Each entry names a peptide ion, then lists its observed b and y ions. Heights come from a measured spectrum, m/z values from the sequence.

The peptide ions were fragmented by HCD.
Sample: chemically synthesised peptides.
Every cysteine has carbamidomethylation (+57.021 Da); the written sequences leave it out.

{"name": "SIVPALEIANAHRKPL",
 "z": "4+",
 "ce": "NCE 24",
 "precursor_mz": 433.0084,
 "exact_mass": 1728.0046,
 "mass": [132.102, 201.123, 229.155, 300.192, 302.847, 325.708, 340.542, 357.250, 361.227, 383.556, 397.245, 418.248, 421.251, 453.767, 458.261, 468.282, 477.281, 510.303, 510.309, 513.351, 574.830, 581.366, 631.372, 650.410, 666.891, 710.408, 715.417, 721.447, 835.490, 906.527],
 "y": [26, 161, 76, 162, 5, 13, 38, 10, 22, 4, 83, 83, 41, 446, 4, 225, 470, 999, 999, 18, 679, 76, 117, 27, 86, 35, 66, 15, 11, 12],
 "ann": ["y1", "b2", "y2", "b3", "y8^3+", "y5^2+", "y9^3+", "y3", "y6^2+", "y10^3+", "b4", "y7^2+", "y11^3+", "y8^2+", "b13^3+", "b5", "y13^3+", "y14^3+", "y9^2+", "y4", "y10^2+", "b6", "y11^2+", "y5", "y12^2+", "b7", "y13^2+", "y6", "y7", "y8"]}

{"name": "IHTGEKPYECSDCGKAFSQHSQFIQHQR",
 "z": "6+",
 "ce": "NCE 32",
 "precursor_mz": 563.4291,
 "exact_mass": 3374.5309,
 "mass": [175.119, 220.622, 251.150, 284.651, 303.178, 341.193, 352.198, 382.208, 394.204, 414.727, 440.236, 463.740, 465.901, 478.757, 514.924, 522.273, 528.261, 538.262, 538.603, 568.295, 590.802, 600.308, 653.652, 654.831, 666.357, 681.379, 689.968, 691.994, 698.347, 709.306, 721.005, 771.882, 774.348, 807.400, 817.362, 817.832, 828.448, 871.717, 899.060, 904.068, 956.506, 1043.538, 1081.003],
 "y": [190, 147, 999, 25, 327, 31, 127, 19, 103, 113, 584, 17, 39, 39, 56, 294, 31, 85, 98, 464, 206, 46, 86, 19, 33, 142, 22, 53, 123, 50, 94, 80, 85, 154, 53, 18, 139, 30, 26, 75, 64, 80, 19],
 "ann": ["y1", "y3^2+", "b2", "y4^2+", "y2", "y5^2+", "b3", "b7^2+", "y9^3+", "y6^2+", "y3", "b8^2+", "y11^3+", "y7^2+", "y12^3+", "y8^2+", "b9^2+", "b5", "y13^3+", "y4", "y9^2+", "y15^3+", "y16^3+", "y10^2+", "b6", "y5", "b18^3+", "y17^3+", "y11^2+", "b12^2+", "y18^3+", "y12^2+", "y19^3+", "y13^2+", "y20^3+", "b14^2+", "y6", "y21^3+", "b23^3+", "y22^3+", "y7", "y8", "y18^2+"]}

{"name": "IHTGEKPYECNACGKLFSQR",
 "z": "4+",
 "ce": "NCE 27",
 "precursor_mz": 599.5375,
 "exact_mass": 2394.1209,
 "mass": [175.119, 251.150, 325.685, 352.198, 390.210, 418.243, 498.258, 528.261, 533.777, 537.278, 544.913, 577.264, 582.596, 608.277, 619.963, 620.291, 650.362, 665.298, 666.357, 670.814, 681.984, 700.817, 715.667, 735.335, 761.353, 778.457, 780.832, 809.343, 816.867, 835.478, 865.393, 995.509],
 "y": [20, 434, 20, 51, 42, 13, 23, 9, 17, 118, 10, 102, 12, 14, 36, 55, 129, 14, 18, 49, 144, 20, 999, 56, 68, 11, 17, 17, 50, 28, 155, 16],
 "ann": ["y1", "b2", "y5^2+", "b3", "y3", "y7^2+", "y8^2+", "b9^2+", "y9^2+", "y4", "y13^3+", "y14^3+", "b15^3+", "b10^2+", "y15^3+", "b16^3+", "y5", "b11^2+", "b6", "y11^2+", "y17^3+", "b12^2+", "y18^3+", "y12^2+", "y19^3+", "y6", "b13^2+", "b14^2+", "y13^2+", "y7", "y14^2+", "y8"]}

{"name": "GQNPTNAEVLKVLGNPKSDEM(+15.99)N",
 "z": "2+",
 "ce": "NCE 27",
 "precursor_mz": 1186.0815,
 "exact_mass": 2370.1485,
 "mass": [186.087, 280.096, 300.130, 409.139, 498.231, 524.166, 611.198, 683.311, 739.293, 812.353, 836.345, 880.986, 911.422, 924.502, 937.470, 950.388, 982.016, 987.994, 1007.410, 1024.506, 1036.520, 1046.537, 1093.542, 1120.055, 1120.494, 1152.601, 1219.562, 1251.669, 1347.657, 1364.753, 1421.775, 1460.741, 1535.818, 1559.810, 1688.852, 1759.890, 1760.965, 1847.997],
 "y": [147, 103, 171, 65, 63, 33, 125, 127, 64, 121, 883, 38, 214, 161, 50, 129, 404, 28, 591, 205, 999, 260, 443, 297, 509, 95, 319, 424, 224, 390, 96, 193, 367, 96, 82, 85, 80, 27],
 "ann": ["b2", "y2", "b3", "y3", "b5", "y4", "y5", "b7", "y6", "b8", "y7", "b17^2+", "b9", "b18^2+", "y17^2+", "y8", "b19^2+", "y18^2+", "y9", "b10", "y19^2+", "b20^2+", "y20^2+", "b21^2+", "y10", "b11", "y11", "b12", "y12", "b13", "b14", "y13", "b15", "y14", "y15", "y16", "b17", "b18"]}

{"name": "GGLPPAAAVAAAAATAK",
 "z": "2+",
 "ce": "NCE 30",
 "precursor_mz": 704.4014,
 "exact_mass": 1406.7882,
 "mass": [147.113, 218.150, 228.134, 319.198, 325.187, 390.235, 422.240, 458.267, 461.272, 493.277, 532.309, 542.311, 564.314, 603.346, 635.351, 674.383, 773.452, 805.457, 844.489, 915.526, 947.531, 986.563, 1083.616],
 "y": [137, 68, 62, 54, 733, 36, 58, 68, 62, 73, 46, 182, 85, 71, 75, 126, 115, 32, 164, 165, 72, 70, 999],
 "ann": ["y1", "y2", "b3", "y3", "b4", "y4", "b5", "y11^2+", "y5", "b6", "y6", "y13^2+", "b7", "y7", "b8", "y8", "y9", "b10", "y10", "y11", "b12", "y12", "y13"]}